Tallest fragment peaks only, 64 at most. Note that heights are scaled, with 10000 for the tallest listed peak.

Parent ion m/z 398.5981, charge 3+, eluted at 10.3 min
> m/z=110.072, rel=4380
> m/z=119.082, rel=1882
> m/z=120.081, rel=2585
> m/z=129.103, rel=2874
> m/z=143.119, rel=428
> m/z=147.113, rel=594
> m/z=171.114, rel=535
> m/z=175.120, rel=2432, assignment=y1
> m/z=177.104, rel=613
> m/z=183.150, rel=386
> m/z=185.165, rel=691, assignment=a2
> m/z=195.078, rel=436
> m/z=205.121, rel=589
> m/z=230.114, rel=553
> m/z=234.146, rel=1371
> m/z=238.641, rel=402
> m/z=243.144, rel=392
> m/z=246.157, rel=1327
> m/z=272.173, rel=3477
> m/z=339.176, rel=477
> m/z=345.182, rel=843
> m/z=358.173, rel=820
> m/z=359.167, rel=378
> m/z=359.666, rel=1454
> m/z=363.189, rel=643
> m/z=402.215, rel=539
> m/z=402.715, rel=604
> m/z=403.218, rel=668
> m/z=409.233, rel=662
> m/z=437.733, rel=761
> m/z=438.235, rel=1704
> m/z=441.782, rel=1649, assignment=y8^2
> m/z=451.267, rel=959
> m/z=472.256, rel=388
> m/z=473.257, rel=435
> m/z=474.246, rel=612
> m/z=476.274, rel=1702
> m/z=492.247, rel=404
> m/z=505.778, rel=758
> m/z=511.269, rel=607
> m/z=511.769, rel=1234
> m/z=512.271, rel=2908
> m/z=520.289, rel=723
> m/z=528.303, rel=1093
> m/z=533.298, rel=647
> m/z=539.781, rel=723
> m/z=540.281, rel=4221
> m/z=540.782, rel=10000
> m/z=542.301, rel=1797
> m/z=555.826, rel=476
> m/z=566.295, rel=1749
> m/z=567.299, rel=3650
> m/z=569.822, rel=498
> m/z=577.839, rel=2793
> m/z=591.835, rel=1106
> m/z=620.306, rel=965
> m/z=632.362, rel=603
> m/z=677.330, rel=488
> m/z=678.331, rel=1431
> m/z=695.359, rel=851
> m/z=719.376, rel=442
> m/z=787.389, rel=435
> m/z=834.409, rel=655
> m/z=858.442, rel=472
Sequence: LVVPGKLSPKR [60%] / anything else [40%]
Apparently also in the isolation window: KFESAGVIESK (3+, m/z 398.89): y1 at 147.113; y2 at 234.146; y3 at 363.189; y4 at 476.274; b4 at 492.247; b6 at 620.306; y6 at 632.362; b7 at 719.376

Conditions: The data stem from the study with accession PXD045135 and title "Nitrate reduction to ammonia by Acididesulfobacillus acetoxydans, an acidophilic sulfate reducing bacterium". Sampled organism(s): Acididesulfobacillus acetoxydans. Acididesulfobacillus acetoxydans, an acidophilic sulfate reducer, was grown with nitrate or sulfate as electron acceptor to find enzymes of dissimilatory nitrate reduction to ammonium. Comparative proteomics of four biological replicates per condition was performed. The peptides result from digestion with trypsin. Measured on Orbitrap Exploris 480 (HCD).